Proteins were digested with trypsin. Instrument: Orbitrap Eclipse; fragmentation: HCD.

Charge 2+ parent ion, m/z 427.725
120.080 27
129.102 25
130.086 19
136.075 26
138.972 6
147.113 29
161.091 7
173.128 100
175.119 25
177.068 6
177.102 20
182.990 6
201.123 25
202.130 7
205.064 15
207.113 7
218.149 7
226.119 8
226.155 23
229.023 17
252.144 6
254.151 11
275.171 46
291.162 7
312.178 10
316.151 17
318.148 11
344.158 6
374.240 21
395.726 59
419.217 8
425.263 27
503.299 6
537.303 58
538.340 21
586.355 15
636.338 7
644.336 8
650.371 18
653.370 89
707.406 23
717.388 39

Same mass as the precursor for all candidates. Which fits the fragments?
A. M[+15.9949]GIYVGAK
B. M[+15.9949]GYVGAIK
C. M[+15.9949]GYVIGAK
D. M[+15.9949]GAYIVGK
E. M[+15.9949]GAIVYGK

A

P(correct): 99%
Interpreted peaks: {"y1-H2O": 129.102, "y1-NH3": 130.086, "imm(Y)": 136.075, "y1": 147.113, "a2": 177.068, "y2-NH3": 201.123, "b2": 205.064, "y2": 218.149, "b3-CH4SO": 254.151, "y3": 275.171, "b3": 318.148, "y4": 374.240, "precursor-CH4SO^2": 395.726, "precursor-NH3^2": 419.217, "y5": 537.303, "b7-CH4SO": 644.336, "y7": 707.406}